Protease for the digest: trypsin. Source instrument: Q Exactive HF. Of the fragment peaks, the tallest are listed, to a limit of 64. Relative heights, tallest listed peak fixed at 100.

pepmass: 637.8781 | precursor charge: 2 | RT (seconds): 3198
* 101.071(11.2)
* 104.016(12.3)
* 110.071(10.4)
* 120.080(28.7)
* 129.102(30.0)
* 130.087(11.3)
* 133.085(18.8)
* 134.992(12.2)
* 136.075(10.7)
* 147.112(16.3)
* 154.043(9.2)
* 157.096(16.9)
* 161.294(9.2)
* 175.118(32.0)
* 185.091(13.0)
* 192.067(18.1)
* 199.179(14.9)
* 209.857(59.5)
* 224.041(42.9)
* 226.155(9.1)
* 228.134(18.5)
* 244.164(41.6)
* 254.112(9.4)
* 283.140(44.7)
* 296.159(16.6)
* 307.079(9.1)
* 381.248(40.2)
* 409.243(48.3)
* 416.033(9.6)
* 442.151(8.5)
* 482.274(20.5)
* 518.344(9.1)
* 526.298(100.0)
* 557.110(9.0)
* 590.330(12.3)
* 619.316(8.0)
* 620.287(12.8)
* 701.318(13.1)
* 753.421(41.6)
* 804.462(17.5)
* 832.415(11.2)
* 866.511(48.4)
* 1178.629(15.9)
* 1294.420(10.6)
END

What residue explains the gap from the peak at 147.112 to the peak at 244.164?
Gap 97.052: proline (P), residue mass 97.053.

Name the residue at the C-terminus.
It is lysine (K).

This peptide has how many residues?
12 residues long.

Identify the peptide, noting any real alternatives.
#1 [-17.0265]-QALIINLPGQPK (0.99)

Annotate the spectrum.
147.11 y1 | 244.16 y2 | 526.30 y5 | 753.42 y7 | 866.51 y8 | 296.16 b3 | 409.24 b4 | 129.10 y1-H2O | 130.09 y1-NH3 | 226.16 y2-H2O | 381.25 a4 | 283.14 int PGQ | 101.07 Imm-Q

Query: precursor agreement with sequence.
m/z calculated: 637.8770. Resulting error: +1.7 ppm.

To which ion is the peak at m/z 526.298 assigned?
The ion y5 accounts for m/z 526.298: the last 5 residues (PGQPK), charge 1+.

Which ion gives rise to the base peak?
Peak at m/z 526.298, assigned y5: the last 5 residues (PGQPK), charge 1+.